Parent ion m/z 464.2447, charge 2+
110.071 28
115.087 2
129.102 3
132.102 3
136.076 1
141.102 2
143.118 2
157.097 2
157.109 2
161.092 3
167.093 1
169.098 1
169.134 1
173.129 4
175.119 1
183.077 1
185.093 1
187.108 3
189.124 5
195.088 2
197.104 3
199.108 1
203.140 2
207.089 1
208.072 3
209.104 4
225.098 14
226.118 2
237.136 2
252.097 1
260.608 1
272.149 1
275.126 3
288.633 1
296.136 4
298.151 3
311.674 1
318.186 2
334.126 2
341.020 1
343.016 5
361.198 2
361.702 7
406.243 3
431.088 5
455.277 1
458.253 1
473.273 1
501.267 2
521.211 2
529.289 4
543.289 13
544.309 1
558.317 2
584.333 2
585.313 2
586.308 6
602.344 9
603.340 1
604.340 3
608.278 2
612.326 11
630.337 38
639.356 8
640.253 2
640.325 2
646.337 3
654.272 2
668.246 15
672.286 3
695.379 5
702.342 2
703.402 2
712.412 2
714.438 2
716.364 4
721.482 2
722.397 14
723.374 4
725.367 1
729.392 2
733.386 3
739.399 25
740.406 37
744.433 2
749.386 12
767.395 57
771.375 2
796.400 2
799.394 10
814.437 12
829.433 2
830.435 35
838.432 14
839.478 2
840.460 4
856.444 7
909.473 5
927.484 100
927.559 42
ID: RPGFATHAA
Posterior probability: 99%
Elemental formula: C41H62N14O11; Calculated mass: 926.4722 Da; Mass error: +2.8 ppm; Cleavages seen: 6 of 8; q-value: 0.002; Protein: Integrin beta-4 (ITGB4, P16144); Observed mass: 926.475 Da; Order taken from the database: P2-F4
Identified fragments: imm(H) 110.071, y2 161.092, b2-NH3 237.136, y3 298.151, b4 458.253, b5 529.289, a6 602.344, b6-H2O 612.326, b6 630.337, a7 739.399, b7-H2O 749.386, b7 767.395, y8 771.375, b8 838.432, parent 927.484
Probably mixed in: SHASKDVAI (2+, m/z 464.25): y1 132.102, y2 203.140, b2 225.098, b3 296.136, y7 703.402, b8 796.400, y8 840.460

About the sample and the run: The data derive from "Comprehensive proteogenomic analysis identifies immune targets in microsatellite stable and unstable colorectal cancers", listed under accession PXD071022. The sample material stems from Homo sapiens. Recorded for this sample: material: primary tumor tissue (colon); clinical group: colorectal adenocarcinoma; extract: HLA class I peptides (W6/32 immunoprecipitation). Protease: none. Recorded on Orbitrap Ascend.